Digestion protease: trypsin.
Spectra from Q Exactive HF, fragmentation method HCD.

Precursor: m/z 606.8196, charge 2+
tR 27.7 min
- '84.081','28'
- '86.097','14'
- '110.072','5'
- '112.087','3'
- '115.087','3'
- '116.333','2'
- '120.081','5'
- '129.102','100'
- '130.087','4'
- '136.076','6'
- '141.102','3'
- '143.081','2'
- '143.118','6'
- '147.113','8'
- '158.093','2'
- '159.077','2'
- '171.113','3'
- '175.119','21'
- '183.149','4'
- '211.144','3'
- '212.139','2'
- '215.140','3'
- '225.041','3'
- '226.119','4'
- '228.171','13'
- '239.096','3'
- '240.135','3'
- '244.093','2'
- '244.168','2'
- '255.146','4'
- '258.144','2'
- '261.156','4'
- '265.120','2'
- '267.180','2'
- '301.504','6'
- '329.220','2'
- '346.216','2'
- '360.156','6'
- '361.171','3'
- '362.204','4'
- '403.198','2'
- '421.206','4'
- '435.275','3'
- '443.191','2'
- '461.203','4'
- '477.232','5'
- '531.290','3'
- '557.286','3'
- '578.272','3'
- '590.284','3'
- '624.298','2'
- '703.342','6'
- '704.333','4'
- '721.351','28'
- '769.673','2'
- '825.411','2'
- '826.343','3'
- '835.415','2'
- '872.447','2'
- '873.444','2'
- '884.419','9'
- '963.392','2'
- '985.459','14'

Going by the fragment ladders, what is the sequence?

The 2+ precursor at m/z 606.8196 corresponds to a neutral mass of 1211.625 Da.

y series | from C-terminus | start H2O + H+ (19.018):
y1 147.113: +128.095 = K
y2 261.156: +114.043 = N
y3 362.204: +101.048 = T
y4 477.232: +115.028 = D
y5 624.298: +147.066 = F
y6 721.351: +97.053 = P
y7 884.419: +163.068 = Y
y8 985.459: +101.040 = T
Subtracting the last y ion from MH+: 227.17 = a mass that would fit K + V

b ladder (N-terminus first), start = proton (1.007):
b2 228.171: +227.164 = a mass that would fit K + V
b3 329.220: +101.049 = T

These singly charged ions give only part of the sequence: <gap 227.164>TYPFDTNK.

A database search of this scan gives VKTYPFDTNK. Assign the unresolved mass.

The gap of 227.164 is VK, calculated 227.163.
The peptide's calculated mass is 1211.619 Da.

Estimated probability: 99%
Peaks accounted for:
y1-H2O: 129.102
y6: 721.351
K-NH3 immonium: 84.081
y8: 985.459
b2: 228.171
y7: 884.419
y1: 147.113
PFD internal: 360.156
Y immonium: 136.076
y6-H2O: 703.342
y4: 477.232
F immonium: 120.081
PFDT internal: 461.203
y1-NH3: 130.087
y3: 362.204
y2: 261.156
y6-NH3: 704.333
y9^2: 557.286
b2-NH3: 211.144
y5: 624.298
b3: 329.220